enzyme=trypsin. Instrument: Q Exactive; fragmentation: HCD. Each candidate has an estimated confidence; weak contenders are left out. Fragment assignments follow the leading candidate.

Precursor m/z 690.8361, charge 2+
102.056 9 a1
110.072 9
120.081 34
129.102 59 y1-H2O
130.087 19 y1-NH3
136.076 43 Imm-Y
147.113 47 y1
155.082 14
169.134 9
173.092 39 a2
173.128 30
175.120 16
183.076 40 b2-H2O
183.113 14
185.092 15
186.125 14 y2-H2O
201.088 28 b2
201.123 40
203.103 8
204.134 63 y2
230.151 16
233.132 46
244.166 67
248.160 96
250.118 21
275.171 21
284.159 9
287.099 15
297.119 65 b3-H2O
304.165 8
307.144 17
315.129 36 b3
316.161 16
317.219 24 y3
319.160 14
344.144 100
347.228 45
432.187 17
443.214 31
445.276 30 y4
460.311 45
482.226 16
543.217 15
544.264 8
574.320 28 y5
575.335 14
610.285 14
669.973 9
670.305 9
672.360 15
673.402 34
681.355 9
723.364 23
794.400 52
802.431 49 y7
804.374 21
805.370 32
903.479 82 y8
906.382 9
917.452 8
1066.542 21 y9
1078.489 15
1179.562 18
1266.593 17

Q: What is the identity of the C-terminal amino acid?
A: Lysine (K).

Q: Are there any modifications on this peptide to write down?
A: None.

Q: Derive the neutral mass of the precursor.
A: Applying (m/z − 1.00728) × 2 yields 1379.658 Da.

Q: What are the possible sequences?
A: EANYTEVEQIGK
Chance of being right: 99%

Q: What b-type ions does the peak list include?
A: b2 and b3.

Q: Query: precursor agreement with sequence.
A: The expected m/z is 690.8357, making the error +0.6 ppm.

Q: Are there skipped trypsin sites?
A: Missed sites: 0.